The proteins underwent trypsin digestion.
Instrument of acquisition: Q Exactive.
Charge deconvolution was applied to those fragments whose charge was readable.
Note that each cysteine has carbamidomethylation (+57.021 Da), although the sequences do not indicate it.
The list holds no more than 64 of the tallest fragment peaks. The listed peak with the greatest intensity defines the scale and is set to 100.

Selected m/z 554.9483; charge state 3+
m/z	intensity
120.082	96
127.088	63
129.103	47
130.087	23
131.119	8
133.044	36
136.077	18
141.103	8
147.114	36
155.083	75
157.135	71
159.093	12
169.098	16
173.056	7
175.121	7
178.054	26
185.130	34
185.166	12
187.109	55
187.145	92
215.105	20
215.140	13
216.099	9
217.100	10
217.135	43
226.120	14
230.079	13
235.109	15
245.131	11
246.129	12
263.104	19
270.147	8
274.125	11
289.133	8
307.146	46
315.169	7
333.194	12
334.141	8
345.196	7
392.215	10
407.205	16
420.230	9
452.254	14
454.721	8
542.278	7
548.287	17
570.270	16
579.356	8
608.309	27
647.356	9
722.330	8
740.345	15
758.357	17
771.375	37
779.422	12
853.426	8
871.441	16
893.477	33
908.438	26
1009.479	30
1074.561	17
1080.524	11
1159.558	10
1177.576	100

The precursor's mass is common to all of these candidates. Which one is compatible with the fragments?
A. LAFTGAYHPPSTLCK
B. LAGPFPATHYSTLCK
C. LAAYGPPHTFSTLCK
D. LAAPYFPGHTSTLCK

Option B: LAGPFPATHYSTLCK. The b and y ions that match come to 5 for A, 11 for B, 5 for C and 5 for D.

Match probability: 99%
Annotated peaks: 1177.576 y10 | 120.082 imm(F) | 157.135 a2 | 129.103 y1-H2O | 307.146 y2 | 771.375 y6 | 147.114 y1 | 133.044 imm(C(cam)) | 185.130 b2 | 1009.479 y8 | 608.309 y5 | 908.438 y7 | 130.087 y1-NH3 | 136.077 imm(Y) | 570.270 PATHY internal | 407.205 PATH internal | 226.120 AGP internal | 1080.524 y9 | 1159.558 y10-H2O | 420.230 y3 | 270.147 PAT internal | 454.721 y7^2 | 289.133 y2-H2O